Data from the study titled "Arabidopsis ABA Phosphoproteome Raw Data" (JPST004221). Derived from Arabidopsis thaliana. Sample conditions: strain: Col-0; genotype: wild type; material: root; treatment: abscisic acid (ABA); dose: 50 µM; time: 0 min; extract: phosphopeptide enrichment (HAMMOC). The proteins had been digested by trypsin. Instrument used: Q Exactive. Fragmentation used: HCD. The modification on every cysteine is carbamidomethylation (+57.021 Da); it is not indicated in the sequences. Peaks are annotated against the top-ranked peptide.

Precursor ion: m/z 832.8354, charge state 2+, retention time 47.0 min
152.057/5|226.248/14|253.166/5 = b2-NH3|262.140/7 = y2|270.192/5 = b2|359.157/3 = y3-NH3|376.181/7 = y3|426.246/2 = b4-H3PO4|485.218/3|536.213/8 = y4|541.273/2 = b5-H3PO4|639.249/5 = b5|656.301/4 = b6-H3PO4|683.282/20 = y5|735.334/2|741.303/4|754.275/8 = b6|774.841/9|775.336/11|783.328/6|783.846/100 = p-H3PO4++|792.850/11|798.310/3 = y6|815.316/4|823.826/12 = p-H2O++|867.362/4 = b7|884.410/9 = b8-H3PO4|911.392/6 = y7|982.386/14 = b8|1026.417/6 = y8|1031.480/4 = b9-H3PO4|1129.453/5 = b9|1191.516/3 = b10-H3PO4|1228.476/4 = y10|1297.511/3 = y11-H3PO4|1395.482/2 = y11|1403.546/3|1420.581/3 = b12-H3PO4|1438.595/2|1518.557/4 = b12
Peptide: LRS[Phospho]SDDLDFCNDK, good; or LRSS[Phospho]DDLDFCNDK, speculative
Same sequence; the site is what is uncertain.
Modified residues: phosphorylation on S3 | Formula: C64H102N19O29PS | Precursor error: +0.8 ppm | Explained intensity: 78% | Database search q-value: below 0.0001 | Neutral mass: 1663.656 Da | Residues whose order the peaks leave open: L1-R2, S4-D5